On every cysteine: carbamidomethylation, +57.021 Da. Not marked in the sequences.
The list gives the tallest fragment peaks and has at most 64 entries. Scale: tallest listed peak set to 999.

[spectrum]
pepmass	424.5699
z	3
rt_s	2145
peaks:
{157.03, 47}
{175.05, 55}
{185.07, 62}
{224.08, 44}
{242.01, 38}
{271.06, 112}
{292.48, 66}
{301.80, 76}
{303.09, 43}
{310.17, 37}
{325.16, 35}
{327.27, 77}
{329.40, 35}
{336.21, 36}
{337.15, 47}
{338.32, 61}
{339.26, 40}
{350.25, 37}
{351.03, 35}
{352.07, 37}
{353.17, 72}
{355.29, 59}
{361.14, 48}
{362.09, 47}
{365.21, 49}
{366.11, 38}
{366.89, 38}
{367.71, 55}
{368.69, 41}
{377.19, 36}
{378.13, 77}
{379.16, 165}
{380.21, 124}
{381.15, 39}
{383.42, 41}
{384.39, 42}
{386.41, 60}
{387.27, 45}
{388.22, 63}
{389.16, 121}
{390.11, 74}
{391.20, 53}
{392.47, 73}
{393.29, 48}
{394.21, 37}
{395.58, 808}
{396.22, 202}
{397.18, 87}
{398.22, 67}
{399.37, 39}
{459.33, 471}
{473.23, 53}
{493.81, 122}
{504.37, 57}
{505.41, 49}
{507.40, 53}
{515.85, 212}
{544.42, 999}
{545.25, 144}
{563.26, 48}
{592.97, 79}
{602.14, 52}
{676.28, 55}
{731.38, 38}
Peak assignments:
- 175.05: y1
- 473.23: y4
- 731.38: y6
- 459.33: y8^2+
- 515.85: y9^2+
- 544.42: y10^2+
- 395.58: y11^3+
- 185.07: b2
- 355.29: b4
- 271.06: b6^2+
Assignment: SPGISVEEAVKR
Probability correct: 0.99
Modifications: none; Precursor mass error: -0.2 ppm; Protein's organism: Trypanosoma cruzi; Observed mass: 1270.688 Da

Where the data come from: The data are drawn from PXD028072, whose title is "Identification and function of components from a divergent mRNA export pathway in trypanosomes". Taxonomy: Trypanosoma cruzi Dm28c. Experimental condition: strain: Dm28c; genotype: wild type. The proteins had been digested by trypsin. The mass spectrometer was LTQ Orbitrap XL ETD. The fragment scans are low resolution (about ±0.5 m/z).